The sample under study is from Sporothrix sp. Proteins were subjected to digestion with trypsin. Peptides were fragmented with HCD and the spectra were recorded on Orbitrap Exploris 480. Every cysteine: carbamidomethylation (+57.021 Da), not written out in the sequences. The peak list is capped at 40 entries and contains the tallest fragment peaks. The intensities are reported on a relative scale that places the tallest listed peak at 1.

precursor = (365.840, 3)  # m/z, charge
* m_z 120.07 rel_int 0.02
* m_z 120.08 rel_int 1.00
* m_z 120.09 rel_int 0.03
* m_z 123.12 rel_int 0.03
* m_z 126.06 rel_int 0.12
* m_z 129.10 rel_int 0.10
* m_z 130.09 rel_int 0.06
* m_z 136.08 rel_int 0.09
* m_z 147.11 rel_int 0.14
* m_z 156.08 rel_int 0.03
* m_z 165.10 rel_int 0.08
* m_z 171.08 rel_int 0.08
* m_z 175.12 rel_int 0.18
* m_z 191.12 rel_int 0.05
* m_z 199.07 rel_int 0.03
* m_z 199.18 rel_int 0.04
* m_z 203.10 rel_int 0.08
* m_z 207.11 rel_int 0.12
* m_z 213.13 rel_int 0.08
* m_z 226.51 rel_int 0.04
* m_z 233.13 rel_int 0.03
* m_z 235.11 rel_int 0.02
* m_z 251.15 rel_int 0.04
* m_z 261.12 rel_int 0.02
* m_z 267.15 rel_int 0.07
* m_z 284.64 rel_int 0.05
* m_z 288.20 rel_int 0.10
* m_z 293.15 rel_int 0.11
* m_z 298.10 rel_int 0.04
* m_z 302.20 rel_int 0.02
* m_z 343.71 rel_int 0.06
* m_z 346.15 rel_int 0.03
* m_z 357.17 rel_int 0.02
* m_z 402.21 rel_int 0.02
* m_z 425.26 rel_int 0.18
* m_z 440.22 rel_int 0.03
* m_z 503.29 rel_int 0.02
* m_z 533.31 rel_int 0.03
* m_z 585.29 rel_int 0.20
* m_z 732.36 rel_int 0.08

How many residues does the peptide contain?
The peptide has 8 residues.

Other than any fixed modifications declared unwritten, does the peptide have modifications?
None to report.

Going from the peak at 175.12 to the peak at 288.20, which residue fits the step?
The gap amounts to 113.08; the matching residue is leucine or isoleucine (L/I) at residue mass 113.08.

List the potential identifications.
ESFFCHLR
Match confidence: very strong, 99%

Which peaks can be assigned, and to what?
175.12 y_1 +R | 288.20 y_2 +L | 425.26 y_3 +H | 213.13 y_3 2+ | 585.29 y_4 +C | 293.15 y_4 2+ | 732.36 y_5 +F | 440.22 y_6 2+ +F | 284.64 y_4-NH3 2+ | 199.07 b_2-H2O | 207.11 internal SF-CO | 235.11 internal SF | 251.15 internal HL | 298.10 internal CH | 120.08 imm. F

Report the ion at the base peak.
m/z 120.08, ion imm. F, the immonium ion of phenylalanine.

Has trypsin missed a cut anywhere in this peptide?
Zero missed sites.

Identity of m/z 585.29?
That peak, m/z 585.29, is y_4: the last 4 residues (CHLR), charge 1+.